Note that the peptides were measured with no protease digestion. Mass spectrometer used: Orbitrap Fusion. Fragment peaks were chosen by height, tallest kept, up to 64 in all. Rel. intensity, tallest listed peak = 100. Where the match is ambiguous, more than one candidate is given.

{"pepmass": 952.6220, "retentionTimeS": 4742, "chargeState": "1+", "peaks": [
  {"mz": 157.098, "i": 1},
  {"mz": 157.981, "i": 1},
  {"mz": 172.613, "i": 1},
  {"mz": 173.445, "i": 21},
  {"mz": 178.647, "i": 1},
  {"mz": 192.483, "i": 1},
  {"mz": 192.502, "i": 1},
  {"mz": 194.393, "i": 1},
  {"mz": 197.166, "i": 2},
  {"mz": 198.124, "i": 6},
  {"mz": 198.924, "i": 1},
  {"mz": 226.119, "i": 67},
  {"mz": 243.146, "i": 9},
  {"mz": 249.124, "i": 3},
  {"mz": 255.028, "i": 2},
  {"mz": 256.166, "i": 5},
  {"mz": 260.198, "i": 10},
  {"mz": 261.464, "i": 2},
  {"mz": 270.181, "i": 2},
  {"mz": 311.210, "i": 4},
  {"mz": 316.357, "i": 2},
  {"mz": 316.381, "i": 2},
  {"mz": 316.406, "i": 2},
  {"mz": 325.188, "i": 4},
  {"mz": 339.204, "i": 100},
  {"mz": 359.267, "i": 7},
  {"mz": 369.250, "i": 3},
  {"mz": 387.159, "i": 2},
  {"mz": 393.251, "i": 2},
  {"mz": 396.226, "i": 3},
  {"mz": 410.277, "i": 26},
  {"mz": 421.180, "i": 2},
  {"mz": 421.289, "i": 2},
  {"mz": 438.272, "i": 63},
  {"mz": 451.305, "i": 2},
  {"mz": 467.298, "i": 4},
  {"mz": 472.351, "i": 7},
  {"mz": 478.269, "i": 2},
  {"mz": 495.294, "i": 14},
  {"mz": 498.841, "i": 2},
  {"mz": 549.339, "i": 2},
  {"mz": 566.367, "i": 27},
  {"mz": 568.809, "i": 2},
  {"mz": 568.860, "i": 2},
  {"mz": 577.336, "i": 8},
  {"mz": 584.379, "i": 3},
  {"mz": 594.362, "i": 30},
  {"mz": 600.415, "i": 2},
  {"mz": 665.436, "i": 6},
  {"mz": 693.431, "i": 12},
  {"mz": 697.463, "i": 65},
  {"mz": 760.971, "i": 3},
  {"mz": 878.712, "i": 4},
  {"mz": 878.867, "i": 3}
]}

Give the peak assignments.
260.198  y2
359.267  y3
472.351  y4
600.415  y5
697.463  y6
157.098  b2
256.166  b3
594.362  b6
693.431  b7
577.336  b6-NH3
566.367  a6
665.436  a7
325.188  internal VPQ
339.204  internal PQL
438.272  internal VPQL

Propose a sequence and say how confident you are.
  GVVPQLVKL (very high, 99%)

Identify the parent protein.
Importin subunit alpha-1 (KPNA2, P52292), residues 293 to 301.